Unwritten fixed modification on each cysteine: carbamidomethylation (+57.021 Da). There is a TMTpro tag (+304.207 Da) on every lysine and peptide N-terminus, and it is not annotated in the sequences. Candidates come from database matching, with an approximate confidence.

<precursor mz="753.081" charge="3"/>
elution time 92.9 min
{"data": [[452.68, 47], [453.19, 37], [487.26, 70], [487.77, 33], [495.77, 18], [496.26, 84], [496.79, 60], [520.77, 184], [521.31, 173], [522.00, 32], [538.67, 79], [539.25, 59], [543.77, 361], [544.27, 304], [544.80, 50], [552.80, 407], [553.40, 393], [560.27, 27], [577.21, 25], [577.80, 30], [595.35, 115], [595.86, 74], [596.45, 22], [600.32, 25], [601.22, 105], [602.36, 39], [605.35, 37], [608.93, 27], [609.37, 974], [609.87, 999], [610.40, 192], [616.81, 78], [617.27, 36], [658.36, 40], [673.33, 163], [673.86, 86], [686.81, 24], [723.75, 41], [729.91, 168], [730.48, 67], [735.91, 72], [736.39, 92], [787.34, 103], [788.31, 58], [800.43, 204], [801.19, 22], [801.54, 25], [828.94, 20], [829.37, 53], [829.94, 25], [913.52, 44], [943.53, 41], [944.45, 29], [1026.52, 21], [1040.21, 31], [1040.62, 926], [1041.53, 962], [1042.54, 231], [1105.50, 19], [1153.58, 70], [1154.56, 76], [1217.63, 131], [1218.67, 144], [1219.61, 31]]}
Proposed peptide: YHIGESLIPGVWPTLDR (99%)
Modifications: only the fixed ones
Chemical formula: C99[13C]7H162N24[15N]2O28
Theoretical neutral mass: 2256.2227 Da
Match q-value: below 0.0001
Measured neutral mass: 2256.221 Da
Order not fixed by the main ion series: Y1-H2, I3-S6, G10-V11, P13-R17
Peaks accounted for: 496.26 -> b6++, 520.77 -> y9++, 552.80 -> b7++, 601.22 -> y5, 602.36 -> y5 isotope, 605.35 -> b2, 609.37 -> b8++, 736.39 -> b11++, 787.34 -> y6, 788.31 -> y6 isotope, 943.53 -> y8, 944.45 -> y8 isotope, 1040.62 -> y9, 1153.58 -> y10, 1217.63 -> b8

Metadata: The material is from Streptomyces formicae. Conditions of this sample: material: whole-cell biomass; medium: SFM agar; time: 5 days growth. Proteolysis was carried out with trypsin. Data were collected with CID fragmentation on Orbitrap Eclipse. Fragment m/z values are accurate only to about 0.5.